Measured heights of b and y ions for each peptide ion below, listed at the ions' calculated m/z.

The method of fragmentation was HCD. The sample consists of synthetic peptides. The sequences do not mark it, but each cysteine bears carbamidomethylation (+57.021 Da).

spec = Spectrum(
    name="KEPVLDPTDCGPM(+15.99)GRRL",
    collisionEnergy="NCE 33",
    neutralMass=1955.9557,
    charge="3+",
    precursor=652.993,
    mz_values=[132.102, 258.145, 288.203, 454.266, 481.737, 539.250, 638.300, 655.308, 682.377, 695.814, 752.356, 801.890, 850.416, 914.938, 962.466],
    intensity_values=[2, 16, 1, 1, 28, 1, 100, 1, 4, 12, 20, 7, 35, 4, 2],
    assignment=["y1", "b2", "y2", "b4", "y8++", "y9++", "y11++", "b12++", "b6", "y12++", "y13++", "y14++", "y15++", "y16++", "y8"]
)

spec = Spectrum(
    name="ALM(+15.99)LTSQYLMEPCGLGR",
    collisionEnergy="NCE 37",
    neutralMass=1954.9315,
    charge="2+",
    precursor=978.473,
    mz_values=[175.119, 185.128, 232.140, 332.164, 402.246, 546.296, 659.329, 788.372, 919.412, 1032.496, 1195.560, 1323.618, 1410.650, 1511.698, 1624.782],
    intensity_values=[20, 18, 13, 44, 8, 5, 100, 17, 30, 34, 31, 12, 28, 16, 7],
    assignment=["y1", "b2", "y2", "b3", "y4", "b5", "y6", "y7", "y8", "y9", "y10", "y11", "y12", "y13", "y14"]
)

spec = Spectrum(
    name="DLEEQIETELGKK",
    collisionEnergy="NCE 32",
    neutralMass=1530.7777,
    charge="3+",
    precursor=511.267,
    mz_values=[147.113, 229.118, 275.208, 332.229, 338.205, 358.161, 402.727, 445.313, 459.269, 487.203, 523.298, 574.356, 587.819, 615.262, 652.341, 675.404, 708.883, 728.346, 804.446, 917.530, 1045.589],
    intensity_values=[13, 48, 7, 28, 5, 9, 6, 29, 8, 2, 14, 20, 16, 5, 45, 67, 2, 3, 100, 58, 17],
    assignment=["y1", "b2", "y2", "y3", "y6++", "b3", "y7++", "y4", "y8++", "b4", "y9++", "y5", "y10++", "b5", "y11++", "y6", "y12++", "b6", "y7", "y8", "y9"]
)

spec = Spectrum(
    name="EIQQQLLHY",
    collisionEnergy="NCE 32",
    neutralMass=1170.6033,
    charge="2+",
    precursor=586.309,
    mz_values=[182.081, 243.134, 319.140, 371.193, 432.224, 545.308, 673.367, 801.425, 929.484],
    intensity_values=[33, 12, 100, 15, 43, 30, 27, 25, 27],
    assignment=["y1", "b2", "y2", "b3", "y3", "y4", "y5", "y6", "y7"]
)

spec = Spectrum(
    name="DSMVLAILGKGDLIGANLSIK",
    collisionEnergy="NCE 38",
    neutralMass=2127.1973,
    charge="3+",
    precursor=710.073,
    mz_values=[147.113, 203.066, 260.197, 334.107, 347.229, 433.175, 460.313, 546.259, 574.356, 614.867, 617.296, 643.377, 645.393, 699.919, 702.414, 791.980, 815.499, 848.522, 928.583, 1100.631, 1200.629, 1285.747, 1398.832],
    intensity_values=[43, 25, 34, 55, 31, 35, 14, 15, 15, 11, 20, 23, 15, 17, 100, 9, 45, 13, 11, 51, 22, 24, 12],
    assignment=["y1", "b2", "y2", "b3", "y3", "b4", "y4", "b5", "y5", "y12++", "b6", "y13++", "y6", "y14++", "y7", "y16++", "y8", "y17++", "y9", "y11", "b12", "y13", "y14"]
)

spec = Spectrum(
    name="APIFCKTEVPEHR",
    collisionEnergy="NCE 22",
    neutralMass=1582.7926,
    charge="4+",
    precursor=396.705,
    mz_values=[156.593, 169.097, 175.119, 269.640, 282.181, 289.815, 312.178, 319.174, 383.696, 385.857, 429.250, 434.220, 434.880, 441.220, 472.575, 498.267, 504.926, 523.771, 538.273, 578.282, 637.342, 651.817, 708.359, 717.375, 766.384, 867.432, 995.527],
    intensity_values=[5, 18, 9, 58, 2, 5, 21, 8, 3, 4, 1, 9, 36, 11, 49, 7, 100, 5, 83, 29, 6, 51, 7, 1, 6, 4, 1],
    assignment=["y2++", "b2", "y1", "y4++", "b3", "y7+++", "y2", "y5++", "y6++", "y9+++", "b4", "y7++", "y10+++", "y3", "y11+++", "y8++", "y12+++", "b9++", "y4", "y9++", "y5", "y10++", "y11++", "b6", "y6", "y7", "y8"]
)

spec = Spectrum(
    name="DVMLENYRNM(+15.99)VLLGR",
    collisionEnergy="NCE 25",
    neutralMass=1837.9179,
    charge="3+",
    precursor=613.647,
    mz_values=[215.103, 345.224, 346.143, 458.309, 459.227, 487.782, 557.377, 569.313, 626.335, 641.781, 690.856, 747.398, 804.400, 812.919],
    intensity_values=[29, 2, 15, 4, 3, 4, 2, 7, 21, 1, 71, 76, 4, 100],
    assignment=["b2", "y3", "b3", "y4", "b4", "y8++", "y5", "y9++", "y10++", "b10++", "y11++", "y12++", "b13++", "y13++"]
)